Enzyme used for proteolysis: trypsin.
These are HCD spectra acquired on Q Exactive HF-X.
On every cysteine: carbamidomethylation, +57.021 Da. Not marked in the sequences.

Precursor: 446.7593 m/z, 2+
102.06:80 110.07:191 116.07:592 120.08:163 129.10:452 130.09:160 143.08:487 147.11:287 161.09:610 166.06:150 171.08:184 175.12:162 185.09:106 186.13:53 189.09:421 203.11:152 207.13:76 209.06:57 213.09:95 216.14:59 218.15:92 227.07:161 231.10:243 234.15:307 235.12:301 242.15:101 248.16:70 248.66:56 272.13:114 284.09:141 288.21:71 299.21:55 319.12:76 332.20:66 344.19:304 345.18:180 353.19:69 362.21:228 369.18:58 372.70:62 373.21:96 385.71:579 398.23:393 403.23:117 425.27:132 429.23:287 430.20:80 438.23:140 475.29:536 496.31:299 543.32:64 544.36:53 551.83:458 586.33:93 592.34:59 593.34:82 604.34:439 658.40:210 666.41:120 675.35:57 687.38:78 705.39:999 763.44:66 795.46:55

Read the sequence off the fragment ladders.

The precursor sits at m/z 446.7593 with charge 2+, so the neutral mass is 891.504 Da.

Start at 19.018 (water plus a proton) and follow the y series from the C-terminus:
y1 147.11: +128.09 = K
y2 218.15: +71.04 = A
y3 332.20: +114.05 = N
y5 544.36: +212.16 = perhaps L/I + V (order unknown)
y6 658.40: +114.04 = N
y7 795.46: +137.06 = H
How far from the last y ion to MH+? 97.05 = P

These steps get as far as PHN[212.16]NAK, leaving the gaps open.

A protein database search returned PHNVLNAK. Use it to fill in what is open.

VL accounts for the 212.16 gap (calc. 212.152).
The whole peptide comes to 891.493 Da, against 891.504 measured.

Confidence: near certain
What each peak is: y(1)+ (147.11), y(2)+ (218.15), y(3)+ (332.20), y(5)+ (544.36), y(6)+ (658.40), y(7)+ (795.46), y(7)++ (398.23), b(2)+ (235.12), y(1)-H2O+ (129.10), y(1)-NH3+ (130.09), a(2)+ (207.13), imm(H) (110.07)